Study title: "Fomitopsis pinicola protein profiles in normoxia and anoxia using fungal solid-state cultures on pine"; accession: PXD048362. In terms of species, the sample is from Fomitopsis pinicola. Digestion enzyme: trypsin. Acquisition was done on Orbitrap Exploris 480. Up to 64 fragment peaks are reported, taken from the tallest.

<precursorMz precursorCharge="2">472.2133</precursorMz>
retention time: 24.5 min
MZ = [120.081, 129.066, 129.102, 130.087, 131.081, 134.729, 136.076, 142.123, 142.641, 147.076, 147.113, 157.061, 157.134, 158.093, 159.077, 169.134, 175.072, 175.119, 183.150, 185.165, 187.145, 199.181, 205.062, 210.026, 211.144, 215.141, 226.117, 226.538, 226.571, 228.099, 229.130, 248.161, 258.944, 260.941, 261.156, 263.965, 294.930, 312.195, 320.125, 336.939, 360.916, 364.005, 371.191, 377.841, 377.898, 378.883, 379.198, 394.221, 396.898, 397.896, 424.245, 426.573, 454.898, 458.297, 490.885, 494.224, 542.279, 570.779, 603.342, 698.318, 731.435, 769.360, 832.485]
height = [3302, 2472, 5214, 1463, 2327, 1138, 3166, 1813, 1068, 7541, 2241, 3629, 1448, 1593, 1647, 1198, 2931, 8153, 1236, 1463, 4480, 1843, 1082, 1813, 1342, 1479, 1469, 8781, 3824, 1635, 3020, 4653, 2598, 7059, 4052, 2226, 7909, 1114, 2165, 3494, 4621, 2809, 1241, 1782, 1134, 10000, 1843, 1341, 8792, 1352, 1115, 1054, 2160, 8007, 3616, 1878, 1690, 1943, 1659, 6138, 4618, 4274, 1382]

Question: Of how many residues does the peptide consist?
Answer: It has 9 residues.

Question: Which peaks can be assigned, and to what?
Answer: 147.11: y1 +K, 248.16: y2 +T, 379.20: y3 +M, 494.22: y4 +D, 698.32: y6 +GF, 769.36: y7 +A, 175.07: b2 +SS, 129.10: y1-H2O, 130.09: y1-NH3, 157.06: b2-H2O, 228.10: b3-H2O, 147.08: a2, 320.13: GFD internal, 120.08: imm. F

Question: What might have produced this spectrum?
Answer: SSAGFDMTK
Est. probability: 99%

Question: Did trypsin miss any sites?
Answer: The peptide contains none.

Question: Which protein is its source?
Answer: D-lactate dehydrogenase (cytochrome) (DAEQUDRAFT_725774, A0A165R0H4, Daedalea quercina), residues 288 to 296; it is shared, with other genes numbering 1.